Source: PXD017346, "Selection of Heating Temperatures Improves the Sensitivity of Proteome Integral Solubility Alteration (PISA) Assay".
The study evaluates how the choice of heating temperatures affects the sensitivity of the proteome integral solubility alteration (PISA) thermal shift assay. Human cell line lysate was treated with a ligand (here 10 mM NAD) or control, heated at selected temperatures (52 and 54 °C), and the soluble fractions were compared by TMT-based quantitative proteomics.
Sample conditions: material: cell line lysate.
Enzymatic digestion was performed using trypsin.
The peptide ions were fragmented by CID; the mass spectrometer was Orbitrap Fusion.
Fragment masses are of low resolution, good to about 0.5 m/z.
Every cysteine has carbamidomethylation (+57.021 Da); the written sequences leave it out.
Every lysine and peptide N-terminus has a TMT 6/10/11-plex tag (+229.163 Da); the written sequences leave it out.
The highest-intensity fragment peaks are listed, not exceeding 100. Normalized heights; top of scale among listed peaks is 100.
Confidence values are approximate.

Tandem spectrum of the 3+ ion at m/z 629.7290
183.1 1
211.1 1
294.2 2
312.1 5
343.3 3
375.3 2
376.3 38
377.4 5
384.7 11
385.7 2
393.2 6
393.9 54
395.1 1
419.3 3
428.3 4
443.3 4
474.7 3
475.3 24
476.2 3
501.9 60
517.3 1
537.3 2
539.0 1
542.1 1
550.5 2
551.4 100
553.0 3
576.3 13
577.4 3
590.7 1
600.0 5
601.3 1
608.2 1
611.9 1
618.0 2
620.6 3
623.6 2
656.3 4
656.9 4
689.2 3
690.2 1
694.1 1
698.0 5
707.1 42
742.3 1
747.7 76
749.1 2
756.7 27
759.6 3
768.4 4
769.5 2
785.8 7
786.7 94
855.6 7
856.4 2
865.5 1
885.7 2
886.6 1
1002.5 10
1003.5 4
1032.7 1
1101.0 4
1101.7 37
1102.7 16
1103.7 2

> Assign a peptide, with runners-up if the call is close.
IPNTSLFVPLTVK
Confidence: confident, 99%

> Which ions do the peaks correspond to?
* 343.3 = b1
* 376.3 = y1
* 377.4 = y1 13C
* 384.7 = y5-H2O++
* 393.9 = y5++
* 419.3 = b6-H2O++
* 428.3 = b6++
* 443.3 = y6++
* 475.3 = y2
* 476.2 = y2 13C
* 501.9 = b7++
* 551.4 = b8++
* 576.3 = y3
* 577.4 = y3 13C
* 600.0 = b9++
* 698.0 = b11-H2O++
* 707.1 = b11++
* 747.7 = b12-H2O++
* 756.7 = b12++
* 768.4 = y5-H2O
* 769.5 = y5-H2O 13C
* 786.7 = y5
* 855.6 = b6
* 856.4 = b6 13C
* 1002.5 = b7
* 1003.5 = b7 13C
* 1101.7 = b8
* 1102.7 = b8 13C

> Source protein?
ATP-dependent RNA helicase SUPV3L1, mitochondrial (SUPV3L1, Q8IYB8), residues 58 to 70.

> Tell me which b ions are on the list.
b1, b6, b7, b8, b9, b11 and b12.